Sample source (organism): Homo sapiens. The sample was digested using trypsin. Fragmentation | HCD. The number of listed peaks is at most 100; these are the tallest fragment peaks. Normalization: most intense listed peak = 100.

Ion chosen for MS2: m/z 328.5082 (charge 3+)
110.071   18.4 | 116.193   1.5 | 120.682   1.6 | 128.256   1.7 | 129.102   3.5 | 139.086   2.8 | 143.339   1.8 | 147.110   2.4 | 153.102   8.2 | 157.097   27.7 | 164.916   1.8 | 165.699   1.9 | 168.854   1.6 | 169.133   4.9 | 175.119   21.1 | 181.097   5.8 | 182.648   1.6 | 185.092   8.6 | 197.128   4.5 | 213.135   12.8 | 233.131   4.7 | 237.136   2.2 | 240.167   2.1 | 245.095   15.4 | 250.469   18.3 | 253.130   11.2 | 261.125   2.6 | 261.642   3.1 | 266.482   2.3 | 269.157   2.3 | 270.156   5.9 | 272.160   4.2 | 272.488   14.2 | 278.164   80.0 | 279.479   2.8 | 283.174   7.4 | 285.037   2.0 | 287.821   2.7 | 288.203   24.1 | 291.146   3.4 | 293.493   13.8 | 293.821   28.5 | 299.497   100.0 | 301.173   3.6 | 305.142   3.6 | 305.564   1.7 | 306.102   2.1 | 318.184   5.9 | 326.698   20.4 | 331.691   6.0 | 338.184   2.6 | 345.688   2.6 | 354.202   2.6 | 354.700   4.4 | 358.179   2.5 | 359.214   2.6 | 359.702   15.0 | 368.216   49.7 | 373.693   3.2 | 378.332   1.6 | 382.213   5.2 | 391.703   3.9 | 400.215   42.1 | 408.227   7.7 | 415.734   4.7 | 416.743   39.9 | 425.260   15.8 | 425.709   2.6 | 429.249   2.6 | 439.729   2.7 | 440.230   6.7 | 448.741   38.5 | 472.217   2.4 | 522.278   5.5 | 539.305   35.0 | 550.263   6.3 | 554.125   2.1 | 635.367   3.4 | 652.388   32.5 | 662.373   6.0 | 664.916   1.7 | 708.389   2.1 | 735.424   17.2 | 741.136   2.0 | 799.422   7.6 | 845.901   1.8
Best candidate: SPM[Oxidation]LNHLR
Confidence in the match: confident, 99%
Calculated monoisotopic mass: 982.5018 Da; Mass error: +0.9 ppm; Intensity explained: 60%; Bond coverage: 7 of 7; Species: Homo sapiens; Order not fixed by the main ion series: none
Peak labels: 175.119 [y1 +R] | 288.203 [y2 +L] | 425.260 [y3 +H] | 213.135 [y3(2+)] | 539.305 [y4 +N] | 270.156 [y4(2+)] | 652.388 [y5 +L] | 326.698 [y5(2+)] | 799.422 [y6 +M[Oxidation]] | 400.215 [y6(2+)] | 448.741 [y7(2+) +P] | 299.497 [y7(3+)] | 185.092 [b2 +SP] | 522.278 [y4-NH3] | 261.642 [y4-NH3(2+)] | 635.367 [y5-NH3] | 318.184 [y5-NH3(2+)] | 735.424 [y6-CH4SO] | 368.216 [y6-CH4SO(2+)] | 391.703 [y6-NH3(2+)] | 416.743 [y7-CH4SO(2+)] | 440.230 [y7-NH3(2+)] | 157.097 [a2] | 358.179 [int. PM[Oxidation]L] | 110.071 [immonium H]